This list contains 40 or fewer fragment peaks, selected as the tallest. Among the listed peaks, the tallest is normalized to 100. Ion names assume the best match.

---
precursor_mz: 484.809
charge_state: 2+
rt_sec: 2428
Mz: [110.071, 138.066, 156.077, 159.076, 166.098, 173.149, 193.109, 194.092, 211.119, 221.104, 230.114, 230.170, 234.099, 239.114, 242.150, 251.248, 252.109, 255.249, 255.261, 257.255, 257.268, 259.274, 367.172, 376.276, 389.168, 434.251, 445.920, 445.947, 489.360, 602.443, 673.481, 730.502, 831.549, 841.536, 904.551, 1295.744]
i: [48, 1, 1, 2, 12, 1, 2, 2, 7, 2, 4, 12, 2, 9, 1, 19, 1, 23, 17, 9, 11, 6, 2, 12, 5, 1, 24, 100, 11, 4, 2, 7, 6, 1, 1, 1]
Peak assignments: 376.28 (y1 +K(tmt)) | 489.36 (y2 +L) | 602.44 (y3 +I) | 673.48 (y4 +A) | 730.50 (y5 +G) | 831.55 (y6 +T) | 239.11 (b2 +HT) | 367.17 (b4 +GA) | 221.10 (b2-H2O) | 211.12 (a2) | 230.11 (TGA internal) | 242.15 (GAI internal) | 110.07 (imm H) | 230.17 (tag ion)
Likeliest peptide: HTGAILK(tmt)
Confidence in the match: firm, 99%
Not ruled out: none found
Modifications: a TMT 6/10/11-plex tag on K7
Formula: C41[13C]4H78N11[15N]O11
Calculated monoisotopic mass: 967.6018 Da
Matched intensity: 35%
Bond coverage: 6 of 6
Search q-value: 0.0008

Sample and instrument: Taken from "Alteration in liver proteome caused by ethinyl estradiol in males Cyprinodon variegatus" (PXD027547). Taxon: Cyprinodon variegatus. Recorded for this sample: run type: fraction series; material: liver; sex: male; TMT mix: 5 ethinyl estradiol 100 ng/L pools and 5 solvent control (DMSO) pools; time: 7 days exposure. Protein cleavage by trypsin. Instrument of acquisition: LTQ Orbitrap Elite.